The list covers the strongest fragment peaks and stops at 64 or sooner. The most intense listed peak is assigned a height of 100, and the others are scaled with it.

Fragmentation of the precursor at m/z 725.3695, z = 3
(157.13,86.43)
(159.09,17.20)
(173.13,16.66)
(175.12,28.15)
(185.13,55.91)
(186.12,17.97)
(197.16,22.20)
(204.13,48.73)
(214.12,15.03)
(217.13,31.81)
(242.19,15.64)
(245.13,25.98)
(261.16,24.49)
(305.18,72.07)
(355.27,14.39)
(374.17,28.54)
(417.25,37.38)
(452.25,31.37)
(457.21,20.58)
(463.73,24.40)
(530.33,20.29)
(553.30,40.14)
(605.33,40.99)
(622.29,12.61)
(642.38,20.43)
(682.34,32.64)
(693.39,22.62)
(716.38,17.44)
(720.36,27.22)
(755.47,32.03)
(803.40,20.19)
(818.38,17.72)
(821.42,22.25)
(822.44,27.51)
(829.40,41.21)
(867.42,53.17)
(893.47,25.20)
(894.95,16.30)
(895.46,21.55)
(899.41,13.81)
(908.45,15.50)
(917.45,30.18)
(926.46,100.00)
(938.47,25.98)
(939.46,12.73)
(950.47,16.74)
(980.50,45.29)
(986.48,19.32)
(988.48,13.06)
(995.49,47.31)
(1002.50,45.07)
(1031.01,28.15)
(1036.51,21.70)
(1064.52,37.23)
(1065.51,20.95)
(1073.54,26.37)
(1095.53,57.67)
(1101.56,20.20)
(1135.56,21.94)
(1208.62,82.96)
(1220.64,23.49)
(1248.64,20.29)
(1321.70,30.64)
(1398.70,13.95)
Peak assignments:
204.13: y2 +GK
305.18: y3 +T
452.25: y4 +F
553.30: y5 +T
682.34: y6 +E
829.40: y7 +F
926.46: y8 +P
463.73: y8++
1398.70: y12
821.42: y14++ +SR
894.95: y15++ +F
938.47: y16++ +S
995.49: y17++ +N
1031.01: y18++ +A
185.13: b2 +LA
1002.50: b9
1101.56: b10 +V
1248.64: b11 +F
186.12: y2-H2O
908.45: y8-H2O
986.48: y17-H2O++
157.13: a2
1220.64: a11
217.13: int. FP-CO
245.13: int. FP
374.17: int. PFE
622.29: int. PFETF
895.46: y15++ M+1
Best hit: LANSFSRPEVFPFETFTGK (99%)
Modified residues: none
Formula: C102H148N24O29
Calculated monoisotopic mass: 2173.0844 Da
Mass error: +1.0 ppm
Intensity explained: 50%
Bond coverage: 15 of 18
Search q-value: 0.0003
Protein match: ShKT domain-containing protein (M513_11948, A0A085LQD3)
Protein's organism: Trichuris suis
Precursor neutral mass: 2173.087 Da
Order taken from the database: S6-R7, P8-E9, G18-K19
Probable second peptide in the scan: LKGELTILTDAQAEYLGVNK, 3+, precursor 726.07. Ions: b2 242.19, y2 261.16, y4 417.25, y5 530.33, b6 642.38, y6 693.39, b7 755.47, y7 822.44, y8 893.47

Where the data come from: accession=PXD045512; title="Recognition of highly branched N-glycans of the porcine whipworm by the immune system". Source species: Trichuris suis. SDS-PAGE band excised, reduced, alkylated, in-gel trypsin digestion; nano-LC on Acclaim PepMap C18 (25 cm) with acetonitrile/formic acid gradient; Q Exactive HF Orbitrap, positive mode, top-10 HCD data-dependent acquisition. Peptides were generated by digestion with trypsin.